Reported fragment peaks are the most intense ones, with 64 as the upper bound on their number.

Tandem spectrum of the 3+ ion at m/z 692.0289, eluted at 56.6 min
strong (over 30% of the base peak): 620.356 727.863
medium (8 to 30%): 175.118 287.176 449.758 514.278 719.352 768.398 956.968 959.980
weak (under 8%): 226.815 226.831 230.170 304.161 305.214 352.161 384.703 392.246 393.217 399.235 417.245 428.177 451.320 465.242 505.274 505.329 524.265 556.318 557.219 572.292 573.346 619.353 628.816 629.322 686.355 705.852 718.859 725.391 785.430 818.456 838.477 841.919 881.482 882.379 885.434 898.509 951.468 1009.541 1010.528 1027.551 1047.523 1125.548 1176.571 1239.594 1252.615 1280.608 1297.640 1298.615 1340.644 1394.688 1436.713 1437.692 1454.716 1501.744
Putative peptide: (+304.21)-SLDPTNDELPDRIER
Match confidence: secure, 99%
Modified residues: a TMTpro tag on the N-terminus | Molecular formula: C81[13C]7H145N23[15N]2O32 | Theoretical neutral mass: 2073.0663 Da | Source protein: FHA domain-containing protein (Bd0474, Q6MQJ2) | Measured neutral mass: 2073.065 Da | Order not shown by the fragments: P4-T5, N6-D7, P10-D11
Interpreted peaks: y1 175.12 | y4^2+ 287.18 | y2 304.16 | cleaved tag 305.21 | y6-NH3^2+ 384.70 | b1 392.25 | y6^2+ 393.22 | y3-H2O 399.24 | y3 417.25 | DPTN internal 428.18 | y7^2+ 449.76 | y8-H2O^2+ 505.27 | b2 505.33 | y8^2+ 514.28 | y4-NH3 556.32 | PTNDE internal 557.22 | y4 573.35 | b3 620.36 | y10^2+ 628.82 | y10^2+ isotope 629.32 | p-NH3^3+ 686.36 | y12-H2O^2+ 718.86 | y12-NH3^2+ 719.35 | y12^2+ 727.86 | y6-NH3 768.40 | y6 785.43 | b5 818.46 | y14^2+ 841.92 | y7-NH3 881.48 | y7 898.51 | y8-H2O 1009.54 | y8-NH3 1010.53 | y8 1027.55 | b7 1047.52 | y9-NH3 1125.55 | b8 1176.57 | y10-NH3 1239.59 | y11-NH3 1340.64 | y12-H2O 1436.71 | y12-NH3 1437.69 | y12 1454.72 | b11 1501.74

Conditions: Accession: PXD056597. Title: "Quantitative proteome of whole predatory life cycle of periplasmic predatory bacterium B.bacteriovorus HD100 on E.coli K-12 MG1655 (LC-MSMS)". Species sampled: Bdellovibrio bacteriovorus HD100. Sample details: strain: HD100 and K-12 MG1655; material: cell pellet; genotype: wild type; medium: Ca/HEPES buffer. Peptides were produced with trypsin as the protease. The data come from Orbitrap Fusion Lumos.